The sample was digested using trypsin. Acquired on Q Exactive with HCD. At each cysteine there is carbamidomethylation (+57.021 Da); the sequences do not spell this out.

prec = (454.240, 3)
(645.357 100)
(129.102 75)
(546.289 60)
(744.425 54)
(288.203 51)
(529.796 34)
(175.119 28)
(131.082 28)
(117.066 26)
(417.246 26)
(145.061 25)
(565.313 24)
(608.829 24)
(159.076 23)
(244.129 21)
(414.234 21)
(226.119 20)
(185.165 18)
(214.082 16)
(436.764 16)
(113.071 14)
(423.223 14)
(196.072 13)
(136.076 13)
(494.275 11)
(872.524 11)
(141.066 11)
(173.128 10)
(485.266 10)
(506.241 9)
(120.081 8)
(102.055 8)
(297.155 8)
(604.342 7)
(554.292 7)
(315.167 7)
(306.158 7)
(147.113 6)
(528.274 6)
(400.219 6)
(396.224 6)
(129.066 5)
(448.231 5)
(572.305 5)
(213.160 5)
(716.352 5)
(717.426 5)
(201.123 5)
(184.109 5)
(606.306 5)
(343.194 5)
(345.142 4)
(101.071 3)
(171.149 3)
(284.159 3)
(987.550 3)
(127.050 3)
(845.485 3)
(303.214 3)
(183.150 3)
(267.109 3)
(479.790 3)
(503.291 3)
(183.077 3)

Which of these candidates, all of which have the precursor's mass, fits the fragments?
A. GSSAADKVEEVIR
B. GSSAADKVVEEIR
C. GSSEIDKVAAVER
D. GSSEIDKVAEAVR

(B)
Matched b and y fragment ions: 13 for A, 15 for B, 4 for C and 4 for D.

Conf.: 0.99
Annotated peaks:
- 175.119: y(1)
- 288.203: y(2)
- 417.246: y(3)
- 546.289: y(4)
- 645.357: y(5)
- 744.425: y(6)
- 872.524: y(7)
- 436.764: y(7)^2
- 987.550: y(8)
- 494.275: y(8)^2
- 529.796: y(9)^2
- 565.313: y(10)^2
- 608.829: y(11)^2
- 145.061: b(2)
- 716.352: b(8)
- 400.219: y(3)-NH3
- 528.274: y(4)-H2O
- 127.050: b(2)-H2O
- 214.082: b(3)-H2O
- 117.066: a(2)
- 131.082: internal SA-CO
- 141.066: internal SA-H2O
- 159.076: internal SA
- 244.129: internal DK
- 315.167: internal ADK
- 345.142: internal SAAD
- 414.234: internal ADKV
- 102.055: immonium E